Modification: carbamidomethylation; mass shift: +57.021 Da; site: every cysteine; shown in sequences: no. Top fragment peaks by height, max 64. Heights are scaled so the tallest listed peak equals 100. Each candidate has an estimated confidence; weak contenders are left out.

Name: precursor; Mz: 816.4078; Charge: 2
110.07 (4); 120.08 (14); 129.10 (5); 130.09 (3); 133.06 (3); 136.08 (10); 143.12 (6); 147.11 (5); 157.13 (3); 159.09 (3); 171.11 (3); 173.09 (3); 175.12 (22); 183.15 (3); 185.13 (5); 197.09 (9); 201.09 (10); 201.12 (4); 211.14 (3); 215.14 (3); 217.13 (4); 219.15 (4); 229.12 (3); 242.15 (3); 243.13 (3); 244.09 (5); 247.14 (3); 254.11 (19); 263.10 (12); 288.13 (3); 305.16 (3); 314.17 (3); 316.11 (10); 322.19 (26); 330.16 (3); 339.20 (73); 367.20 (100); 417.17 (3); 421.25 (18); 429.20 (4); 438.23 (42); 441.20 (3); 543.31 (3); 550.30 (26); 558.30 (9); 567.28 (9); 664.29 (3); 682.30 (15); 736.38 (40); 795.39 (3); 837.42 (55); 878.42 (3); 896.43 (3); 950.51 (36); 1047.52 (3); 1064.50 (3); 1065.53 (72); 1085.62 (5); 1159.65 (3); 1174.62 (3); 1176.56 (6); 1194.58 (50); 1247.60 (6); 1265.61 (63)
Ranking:
1. VN(-nh3)GIAEDLTWEVFR (moderate)
Labelled peaks:
* 367.20 = b4
* 339.20 = a4
* 1065.53 = y8
* 1265.61 = y10
* 837.42 = y6
* 1194.58 = y9
* 438.23 = b5
* 736.38 = y5
* 950.51 = y7
* 550.30 = y4
* 322.19 = y2
* 175.12 = y1
* 254.11 = b3
* 421.25 = y3
* 682.30 = b7
* 120.08 = imm(F)
* 201.09 = int(AE)
* 316.11 = int(AED)
* 197.09 = b2
* 567.28 = b6
* 143.12 = int(GI-CO)
* 1247.60 = y10-H2O
* 1176.56 = y9-H2O
* 185.13 = int(IA)
* 219.15 = int(VF-CO)
* 201.12 = int(DL-CO)
* 429.20 = int(IAED)
* 1064.50 = b10-H2O
* 215.14 = int(LT)
* 305.16 = y2-NH3
* 330.16 = int(DLT)
* 247.14 = int(VF)
* 229.12 = int(DL)
* 314.17 = int(IAE)
* 878.42 = b9-H2O
* 1047.52 = y8-H2O
* 159.09 = imm(W)
* 417.17 = int(TWE)
* 795.39 = b8
* 664.29 = b7-H2O
* 242.15 = int(GIA)
* 288.13 = int(TW)
* 157.13 = int(IA-CO)
* 896.43 = b9
* 171.11 = int(GI)
* 173.09 = int(AE-CO)

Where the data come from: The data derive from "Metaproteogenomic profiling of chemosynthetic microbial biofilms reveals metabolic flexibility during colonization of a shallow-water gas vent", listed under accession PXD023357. Conditions of this sample: organism: microbial mat metagenome (Epsilon- and Gammaproteobacteria); material: filamentous microbial biofilm; setting: shallow-water marine gas vent, about 3 m depth; extract: total protein, Laemmli buffer and urea, in-gel trypsin digest; method: label-free nanoLC-MS/MS, C18, Q Exactive HF, data-dependent acquisition. The digesting enzyme was trypsin.